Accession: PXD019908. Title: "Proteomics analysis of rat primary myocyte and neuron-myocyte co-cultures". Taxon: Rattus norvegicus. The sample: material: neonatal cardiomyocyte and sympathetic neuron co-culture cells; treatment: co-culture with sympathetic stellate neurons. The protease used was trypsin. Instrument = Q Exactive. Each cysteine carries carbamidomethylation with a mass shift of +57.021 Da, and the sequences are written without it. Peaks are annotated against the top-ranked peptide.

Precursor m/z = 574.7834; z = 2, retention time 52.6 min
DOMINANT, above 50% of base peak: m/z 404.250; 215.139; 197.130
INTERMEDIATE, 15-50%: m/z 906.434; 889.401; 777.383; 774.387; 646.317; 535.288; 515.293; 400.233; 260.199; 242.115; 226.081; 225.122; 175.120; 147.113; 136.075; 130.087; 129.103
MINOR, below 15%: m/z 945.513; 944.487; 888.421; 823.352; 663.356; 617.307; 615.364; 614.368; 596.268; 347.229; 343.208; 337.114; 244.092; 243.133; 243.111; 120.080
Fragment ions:
147.113 y1 +K
260.199 y2 +L
347.229 y3 +S
404.250 y4 +G
535.288 y5 +M
663.356 y6 +Q
777.383 y7 +N
906.434 y8 +E
243.133 b2 +EL
129.103 y1-H2O
130.087 y1-NH3
646.317 y6-NH3
888.421 y8-H2O
889.401 y8-NH3
225.122 b2-H2O
596.268 b5-H2O
215.139 a2
226.081 internal EN-H2O
243.111 internal NQ
244.092 internal EN
Best match: ELENQMGSLK
Confidence: 0.99
Formula: C47H81N13O18S
Calculated monoisotopic mass: 1147.5543 Da
Precursor mass error: -1.8 ppm
Cleavages seen: 8 of 9
From protein: Sarcolemmal membrane-associated protein (Slmap, P0C219)
Location: 747-756
Order not fixed by the main ion series: E1-L2